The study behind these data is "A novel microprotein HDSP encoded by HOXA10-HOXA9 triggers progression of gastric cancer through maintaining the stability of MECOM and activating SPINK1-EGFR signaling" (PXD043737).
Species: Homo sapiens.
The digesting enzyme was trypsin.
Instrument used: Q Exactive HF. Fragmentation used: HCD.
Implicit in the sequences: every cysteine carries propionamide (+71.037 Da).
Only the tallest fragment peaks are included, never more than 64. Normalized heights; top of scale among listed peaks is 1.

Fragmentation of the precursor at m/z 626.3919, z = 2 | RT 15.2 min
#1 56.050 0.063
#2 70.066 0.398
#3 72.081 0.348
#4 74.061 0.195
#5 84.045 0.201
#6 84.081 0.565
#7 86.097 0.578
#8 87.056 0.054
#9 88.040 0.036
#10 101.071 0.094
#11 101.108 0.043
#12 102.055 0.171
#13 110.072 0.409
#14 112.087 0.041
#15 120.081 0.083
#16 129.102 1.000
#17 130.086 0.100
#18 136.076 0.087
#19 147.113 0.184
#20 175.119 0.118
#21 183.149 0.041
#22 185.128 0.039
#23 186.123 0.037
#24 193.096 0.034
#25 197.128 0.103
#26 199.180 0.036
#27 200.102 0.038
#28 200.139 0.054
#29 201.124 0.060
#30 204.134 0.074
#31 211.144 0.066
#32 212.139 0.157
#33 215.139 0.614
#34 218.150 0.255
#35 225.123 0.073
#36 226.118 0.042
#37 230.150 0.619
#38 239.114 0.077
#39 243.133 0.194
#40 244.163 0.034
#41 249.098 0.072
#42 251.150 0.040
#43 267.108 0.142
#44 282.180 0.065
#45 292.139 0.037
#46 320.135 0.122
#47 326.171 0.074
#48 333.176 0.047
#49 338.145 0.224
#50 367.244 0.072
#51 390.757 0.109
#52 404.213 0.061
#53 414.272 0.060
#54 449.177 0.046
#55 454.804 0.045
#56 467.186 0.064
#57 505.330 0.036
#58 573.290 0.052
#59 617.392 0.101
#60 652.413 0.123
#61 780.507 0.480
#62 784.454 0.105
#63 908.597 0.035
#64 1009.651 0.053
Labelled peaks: 147.113 is y1 +K, 204.134 is y2 +G, 414.272 is y4 +PL, 780.507 is y7 +PLR, 390.757 is y7^2, 908.597 is y8 +K, 454.804 is y8^2, 1009.651 is y9 +T, 505.330 is y9^2, 243.133 is b2 +EI, 129.102 is y1-H2O, 130.086 is y1-NH3, 186.123 is y2-H2O, 225.123 is b2-H2O, 326.171 is b3-H2O, 102.055 is a1, 215.139 is a2, 617.392 is parent-H2O^2, 367.244 is PLR internal, 70.066 is P immonium, 74.061 is T immonium, 84.045 is E-H2O immonium, 84.081 is K-NH3 immonium, 86.097 is L/I immonium, 101.108 is K immonium, 112.087 is R-NH3 immonium
First choice: EITKPLRPLGK [very high]
Elemental formula: C57H102N16O15 | Mass error: -1.4 ppm | Share of listed intensity explained: 57% | Backbone bonds with an ion: 6 of 10 | Species: Homo sapiens | Order not shown by the fragments: E1-I2, P5-R7, P8-L9
Likely also present: EAHEPLAVADAK [z=2] - 218.150 is y2, 333.176 is y3, 338.145 is b3, 404.213 is y4, 467.186 is b4, 784.454 is y8